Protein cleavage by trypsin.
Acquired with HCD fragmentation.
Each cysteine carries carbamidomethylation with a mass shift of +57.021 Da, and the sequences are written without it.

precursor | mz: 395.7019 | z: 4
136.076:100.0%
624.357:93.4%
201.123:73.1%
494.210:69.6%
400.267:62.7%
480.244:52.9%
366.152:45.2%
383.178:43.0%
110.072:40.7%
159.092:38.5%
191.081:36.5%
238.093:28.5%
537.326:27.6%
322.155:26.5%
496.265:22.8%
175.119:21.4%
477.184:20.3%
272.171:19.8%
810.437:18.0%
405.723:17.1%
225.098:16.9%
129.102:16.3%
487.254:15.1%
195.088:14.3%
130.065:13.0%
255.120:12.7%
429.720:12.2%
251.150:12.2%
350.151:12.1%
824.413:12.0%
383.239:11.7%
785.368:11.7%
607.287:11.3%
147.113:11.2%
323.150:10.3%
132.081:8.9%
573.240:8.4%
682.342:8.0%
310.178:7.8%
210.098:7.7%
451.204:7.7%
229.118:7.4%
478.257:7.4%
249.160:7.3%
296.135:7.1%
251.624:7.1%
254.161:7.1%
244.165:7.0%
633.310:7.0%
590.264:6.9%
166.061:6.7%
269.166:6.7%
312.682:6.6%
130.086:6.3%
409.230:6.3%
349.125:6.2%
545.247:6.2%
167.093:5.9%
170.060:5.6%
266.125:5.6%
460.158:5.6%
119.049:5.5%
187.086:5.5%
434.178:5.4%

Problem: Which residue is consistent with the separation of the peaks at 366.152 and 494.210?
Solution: A difference of 128.058 is observed; it matches glutamine (Q), residue mass 128.059.

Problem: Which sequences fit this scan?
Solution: [+43.0058]-GHQQLYWSHPRK
Conf.: very strong, 99%

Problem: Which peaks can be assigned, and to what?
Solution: imm Y = 136.076, y5 = 624.357, b4 = 494.210, y3 = 400.267, b3 = 366.152, imm H = 110.072, imm W = 159.092, b2 = 238.093, y4 = 537.326, internal-YW-CO = 322.155, b4-NH3 = 477.184, y6 = 810.437, y6²⁺ = 405.723, internal-SH = 225.098, y1-H2O = 129.102, y7²⁺ = 487.254, internal-YW = 350.151, y3-NH3 = 383.239, y1 = 147.113, a2 = 210.098, internal-PR = 254.161, b5-NH3 = 590.264, y4²⁺ = 269.166, y5²⁺ = 312.682, y1-NH3 = 130.086, b3-NH3 = 349.125, internal-HQ = 266.125

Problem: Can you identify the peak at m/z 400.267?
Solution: That peak, m/z 400.267, is y3: the last 3 residues (PRK), charge 1+.

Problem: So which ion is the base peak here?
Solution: Ion imm Y is the peak at m/z 136.076: the immonium ion of tyrosine.

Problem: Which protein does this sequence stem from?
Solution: Small ribosomal subunit protein uS14 (RPS29, P62273), residues 2 to 13.

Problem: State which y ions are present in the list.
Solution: y1, y3, y4, y5, y6 and y7.